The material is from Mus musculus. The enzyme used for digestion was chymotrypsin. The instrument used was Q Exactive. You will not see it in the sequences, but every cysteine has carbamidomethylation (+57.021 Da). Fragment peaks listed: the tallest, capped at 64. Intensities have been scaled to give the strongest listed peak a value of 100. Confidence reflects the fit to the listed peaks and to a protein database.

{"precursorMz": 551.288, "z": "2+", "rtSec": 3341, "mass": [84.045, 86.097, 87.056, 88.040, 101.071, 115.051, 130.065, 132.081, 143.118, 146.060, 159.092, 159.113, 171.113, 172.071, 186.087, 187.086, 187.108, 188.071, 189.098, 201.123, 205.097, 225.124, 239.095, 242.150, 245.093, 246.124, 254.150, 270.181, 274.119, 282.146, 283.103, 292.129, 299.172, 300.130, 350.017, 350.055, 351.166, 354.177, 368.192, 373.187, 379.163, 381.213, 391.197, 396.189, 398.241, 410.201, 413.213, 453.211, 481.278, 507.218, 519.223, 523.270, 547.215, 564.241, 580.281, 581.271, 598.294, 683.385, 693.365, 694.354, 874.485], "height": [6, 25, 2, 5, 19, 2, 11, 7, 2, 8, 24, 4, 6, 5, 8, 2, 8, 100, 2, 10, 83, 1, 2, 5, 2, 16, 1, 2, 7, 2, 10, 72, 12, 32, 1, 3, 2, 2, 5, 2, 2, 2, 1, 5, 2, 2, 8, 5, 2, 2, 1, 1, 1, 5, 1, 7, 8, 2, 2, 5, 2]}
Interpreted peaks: 205.10: y1, 292.13: y2, 391.20: y3, 172.07: b2, 300.13: b3, 413.21: b4, 598.29: b6, 187.09: y1-H2O, 274.12: y2-H2O, 373.19: y3-H2O, 283.10: b3-NH3, 396.19: b4-NH3, 580.28: b6-H2O, 581.27: b6-NH3, 693.37: b7-H2O, 694.35: b7-NH3, 87.06: a1, 143.12: int. GI-CO, 159.11: int. VS-CO, 171.11: int. GI, 186.09: int. GQ, 187.11: int. VS, 242.15: int. QL, 270.18: int. GIV, 299.17: int. GQL, 398.24: int. QGIV, 84.05: imm Q-NH3, 86.10: imm L/I, 101.07: imm Q, 159.09: imm W
Match: NGQLQGIVSW
Reliability: very strong, 99%
Alternatives: nothing close
Modified residues: none
Matched intensity: 64%
Cleavages seen: 7 of 9
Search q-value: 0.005
Order not shown by the fragments: N1-G2, Q5-G6